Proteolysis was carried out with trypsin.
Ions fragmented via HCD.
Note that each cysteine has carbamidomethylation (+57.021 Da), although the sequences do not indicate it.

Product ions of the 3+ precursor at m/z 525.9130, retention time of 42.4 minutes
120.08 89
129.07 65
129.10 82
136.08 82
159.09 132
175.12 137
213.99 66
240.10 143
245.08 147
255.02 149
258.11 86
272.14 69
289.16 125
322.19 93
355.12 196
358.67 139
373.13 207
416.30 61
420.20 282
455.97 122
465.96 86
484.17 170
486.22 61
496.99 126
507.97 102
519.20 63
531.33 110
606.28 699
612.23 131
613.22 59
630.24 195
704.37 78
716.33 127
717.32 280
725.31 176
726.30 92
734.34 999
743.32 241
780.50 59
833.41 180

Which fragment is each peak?
175.12 [y1 +R] | 289.16 [y2 +N] | 420.20 [y3 +M] | 606.28 [y4 +W] | 734.34 [y5 +Q] | 833.41 [y6 +V] | 258.11 [b2 +EQ] | 373.13 [b3 +D] | 630.24 [b5 +EQ] | 743.32 [b6 +L] | 272.14 [y2-NH3] | 717.32 [y5-NH3] | 240.10 [b2-H2O] | 355.12 [b3-H2O] | 484.17 [b4-H2O] | 612.23 [b5-H2O] | 725.31 [b6-H2O] | 245.08 [int DE] | 486.22 [int DEQL] | 159.09 [W immonium]

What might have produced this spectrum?
- EQDEQLVQWMNR [firm, 99%]

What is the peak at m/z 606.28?
m/z 606.28 is identified as y4, representing the last 4 residues (WMNR), charge 1+.